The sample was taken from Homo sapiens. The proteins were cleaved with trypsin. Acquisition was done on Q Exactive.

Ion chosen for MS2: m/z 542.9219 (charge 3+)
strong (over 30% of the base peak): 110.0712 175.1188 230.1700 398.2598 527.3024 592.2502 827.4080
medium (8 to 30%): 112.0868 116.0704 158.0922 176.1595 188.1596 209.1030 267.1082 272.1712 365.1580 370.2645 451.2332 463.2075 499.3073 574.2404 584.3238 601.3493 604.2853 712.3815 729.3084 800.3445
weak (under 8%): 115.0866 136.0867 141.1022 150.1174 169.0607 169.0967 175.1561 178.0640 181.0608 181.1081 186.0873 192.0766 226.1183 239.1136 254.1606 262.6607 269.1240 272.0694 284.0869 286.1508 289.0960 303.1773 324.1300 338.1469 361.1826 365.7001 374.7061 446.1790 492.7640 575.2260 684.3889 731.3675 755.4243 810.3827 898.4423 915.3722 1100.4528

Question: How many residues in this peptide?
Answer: 12 amino acid residues.

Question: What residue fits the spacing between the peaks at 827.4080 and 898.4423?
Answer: Delta = 71.0343; match: alanine (A) (residue mass 71.0371).

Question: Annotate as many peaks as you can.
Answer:
y1 +R	175.1188
y2 +Q	303.1773
y3 +C(cam)	463.2075
y4 +E	592.2502
y5 +H	729.3084
y5++	365.1580
y6 +A	800.3445
y7 +D	915.3722
y9 +GQ	1100.4528
b2 +(tmt)-PA	398.2598
b3 +E	527.3024
b4 +G	584.3238
b5 +Q	712.3815
b6 +D	827.4080
b7 +A	898.4423
y1-NH3	158.0922
y2-NH3	286.1508
y3-NH3	446.1790
y4-H2O	574.2404
y4-NH3	575.2260
b6-NH3	810.3827
a2	370.2645
a3	499.3073
a5	684.3889
AH-CO internal	181.1081
GQ internal	186.0873
AH internal	209.1030
HE-CO internal	239.1136
HE internal	267.1082
C(cam)Q internal	289.0960
DAH internal	324.1300
AHE internal	338.1469
imm. H	110.0712
imm. R-NH3	112.0868
tag ion	230.1700

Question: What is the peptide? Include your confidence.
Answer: (tmt)-PAEGQDAHEC(cam)QR
Confidence: firm